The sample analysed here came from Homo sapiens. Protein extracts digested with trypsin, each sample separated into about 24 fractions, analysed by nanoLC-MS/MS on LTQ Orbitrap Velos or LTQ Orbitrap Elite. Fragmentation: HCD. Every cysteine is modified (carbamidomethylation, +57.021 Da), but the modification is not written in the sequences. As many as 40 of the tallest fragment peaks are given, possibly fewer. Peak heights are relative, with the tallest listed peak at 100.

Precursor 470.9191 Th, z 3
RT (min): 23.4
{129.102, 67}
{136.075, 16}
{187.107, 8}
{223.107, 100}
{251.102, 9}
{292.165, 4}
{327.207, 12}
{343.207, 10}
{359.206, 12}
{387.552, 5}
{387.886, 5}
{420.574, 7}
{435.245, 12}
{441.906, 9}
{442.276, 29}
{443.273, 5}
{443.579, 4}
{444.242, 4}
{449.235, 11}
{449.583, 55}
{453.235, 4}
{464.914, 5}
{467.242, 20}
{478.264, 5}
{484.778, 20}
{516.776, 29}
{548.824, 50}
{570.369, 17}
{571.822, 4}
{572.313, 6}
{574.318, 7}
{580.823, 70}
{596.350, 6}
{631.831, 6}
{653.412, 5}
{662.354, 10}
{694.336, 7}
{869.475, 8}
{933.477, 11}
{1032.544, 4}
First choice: SYKVSEM[+15.9949]KVRPA
Est. probability: 0.99
Mods: oxidation on M7; Chemical formula: C61H103N17O19S; Precursor error: +1.3 ppm; Share of listed intensity explained: 82%; Cleavages seen: 9 of 11; Measured neutral mass: 1409.735 Da; Residues whose order the peaks leave open: S5-E6, P11-A12
Ion assignments: 223.11: a2; 580.82: y10^2; 449.58: precursor-CH4SO^3; 548.82: y10-CH4SO^2; 442.28: y4; 516.78: y9^2; 484.78: y9-CH4SO^2; 467.24: y8^2; 570.37: y5; 136.08: immonium Y; 435.25: y8-CH4SO^2; 327.21: y6-CH4SO^2; 359.21: y6^2; 933.48: y8; 343.21: y3; 662.35: y11^2; 251.10: b2; 441.91: y11^3; 869.48: y8-CH4SO; 187.11: y2; 694.34: b6; 572.31: y10-NH3^2; 387.89: y10^3 isotope; 387.55: y10^3; 478.26: b4; 464.91: precursor-H2O^3; 292.17: YK internal; 444.24: KVSE internal; 1032.54: y9; 571.82: y10-H2O^2